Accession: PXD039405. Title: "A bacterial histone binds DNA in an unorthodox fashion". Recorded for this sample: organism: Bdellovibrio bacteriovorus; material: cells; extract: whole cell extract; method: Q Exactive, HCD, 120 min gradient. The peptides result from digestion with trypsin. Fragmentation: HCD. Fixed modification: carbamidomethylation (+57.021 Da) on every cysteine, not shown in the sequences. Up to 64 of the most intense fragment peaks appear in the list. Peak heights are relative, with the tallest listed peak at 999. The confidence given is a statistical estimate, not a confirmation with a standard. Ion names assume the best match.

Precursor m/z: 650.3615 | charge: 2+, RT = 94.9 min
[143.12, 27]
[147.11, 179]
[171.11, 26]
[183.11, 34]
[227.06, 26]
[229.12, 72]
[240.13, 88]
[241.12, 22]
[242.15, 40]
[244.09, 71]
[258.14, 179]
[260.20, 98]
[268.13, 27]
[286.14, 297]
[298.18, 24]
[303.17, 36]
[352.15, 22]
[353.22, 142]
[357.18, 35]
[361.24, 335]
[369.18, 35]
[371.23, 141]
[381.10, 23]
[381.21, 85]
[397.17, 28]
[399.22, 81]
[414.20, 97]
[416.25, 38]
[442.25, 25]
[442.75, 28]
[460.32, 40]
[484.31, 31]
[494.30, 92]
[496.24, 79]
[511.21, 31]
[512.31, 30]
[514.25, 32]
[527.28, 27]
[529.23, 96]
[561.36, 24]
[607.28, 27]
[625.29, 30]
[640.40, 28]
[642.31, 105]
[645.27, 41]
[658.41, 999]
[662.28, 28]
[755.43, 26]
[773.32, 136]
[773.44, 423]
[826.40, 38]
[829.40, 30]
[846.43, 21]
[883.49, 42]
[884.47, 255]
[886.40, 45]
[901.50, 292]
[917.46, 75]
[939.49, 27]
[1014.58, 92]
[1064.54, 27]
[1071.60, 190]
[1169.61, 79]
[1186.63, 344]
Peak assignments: 147.11 is y1 +K | 260.20 is y2 +L | 361.24 is y3 +T | 460.32 is y4 +V | 561.36 is y5 +T | 658.41 is y6 +P | 773.44 is y7 +D | 901.50 is y8 +Q | 1014.58 is y9 +L | 1071.60 is y10 +G | 1186.63 is y11 +N[Deamidated] | 229.12 is b2 +IN[Deamidated] | 286.14 is b3 +G | 399.22 is b4 +L | 527.28 is b5 +Q | 642.31 is b6 +D | 640.40 is y6-18 | 755.43 is y7-18 | 883.49 is y8-18 | 884.47 is y8-17 | 442.25 is y8-18(2+) | 1169.61 is y11-17 | 268.13 is b3-18 | 381.21 is b4-18 | 625.29 is b6-17 | 258.14 is a3 | 371.23 is a4 | 143.12 is int(GL-28) | 171.11 is int(GL) | 242.15 is int(LQ) | 244.09 is int(QD) | 298.18 is int(PTV) | 357.18 is int(LQD) | 414.20 is int(N[Deamidated]GLQ) | 442.75 is y8-18(2+) 13C
Shortlist:
- IN[Deamidated]GLQDPTVTLK - 0.99
Modified residues: deamidation on N2
Elemental formula: C57H98N14O20
Precursor mass error: +0.2 ppm
Bond coverage: 11 of 11
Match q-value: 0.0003
From protein: Uncharacterized protein (Bd0674, Q6MQ13)
Protein's organism: Bdellovibrio bacteriovorus
Observed mass: 1298.708 Da
Stretches of unproven order: none